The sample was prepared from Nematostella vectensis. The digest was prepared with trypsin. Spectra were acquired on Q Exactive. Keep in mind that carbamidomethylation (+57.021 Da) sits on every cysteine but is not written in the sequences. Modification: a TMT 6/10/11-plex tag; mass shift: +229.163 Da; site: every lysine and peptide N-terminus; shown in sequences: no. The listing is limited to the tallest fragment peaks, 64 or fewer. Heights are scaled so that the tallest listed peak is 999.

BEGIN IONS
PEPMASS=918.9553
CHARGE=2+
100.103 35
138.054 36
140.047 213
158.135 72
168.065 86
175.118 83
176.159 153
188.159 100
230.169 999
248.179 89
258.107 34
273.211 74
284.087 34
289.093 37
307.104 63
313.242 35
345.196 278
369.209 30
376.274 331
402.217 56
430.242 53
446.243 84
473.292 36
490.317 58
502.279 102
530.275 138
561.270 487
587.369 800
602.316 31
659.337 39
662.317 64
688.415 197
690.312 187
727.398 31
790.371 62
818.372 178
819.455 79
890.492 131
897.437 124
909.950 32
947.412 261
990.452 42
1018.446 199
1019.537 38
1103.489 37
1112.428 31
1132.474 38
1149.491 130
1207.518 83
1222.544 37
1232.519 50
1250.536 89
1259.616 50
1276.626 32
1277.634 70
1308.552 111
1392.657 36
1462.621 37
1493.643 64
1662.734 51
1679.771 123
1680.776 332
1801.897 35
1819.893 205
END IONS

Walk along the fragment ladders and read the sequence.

Charge 2+ and m/z 918.9553 put the neutral mass of the precursor at 1835.896 Da.

y ladder, starting at 19.018 for water plus a proton, read from the C-terminus:
y1 376.274: +357.256 = K(+229.16)
y2 490.317: +114.043 = N
y3 587.369: +97.052 = P
y4 688.415: +101.046 = T
y5 819.455: +131.040 = M
y6 890.492: +71.037 = A
y7 1019.537: +129.045 = E
y9 1276.626: +257.089 = a gap consistent with C(+57.02) + P, or E + Q
How far from the last y ion to MH+? 560.28 = an unresolved gap

We read the b series from the N-terminus, starting from a proton (1.007):
b1 345.196: +344.189 = D with the terminal +229.16
b2 446.243: +101.047 = T
b3 561.270: +115.027 = D
b4 690.312: +129.042 = E
b5 818.372: +128.060 = Q
b6 947.412: +129.040 = E
b7 1018.446: +71.034 = A
b8 1149.491: +131.045 = M
b9 1250.536: +101.045 = T
From the end of the b ladder to the whole peptide (MH+, less water): 568.36 = an unresolved gap

The assignment is DTDEQEAMTPNK, and calculation gives its mass as 1835.898 Da.

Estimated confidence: confident, 99%
Marked peaks:
mz,ion
376.27,y1
490.32,y2
587.37,y3
688.42,y4
819.46,y5
890.49,y6
1019.54,y7
1276.63,y9
345.20,b1
446.24,b2
561.27,b3
690.31,b4
818.37,b5
947.41,b6
1018.45,b7
1149.49,b8
1250.54,b9
473.29,y2-NH3
1259.62,y9-NH3
1232.52,b9-H2O
662.32,a4
790.37,a5
990.45,a7
1222.54,a9
909.95,precursor-H2O 2+
258.11,int. EQ
230.17,cleaved tag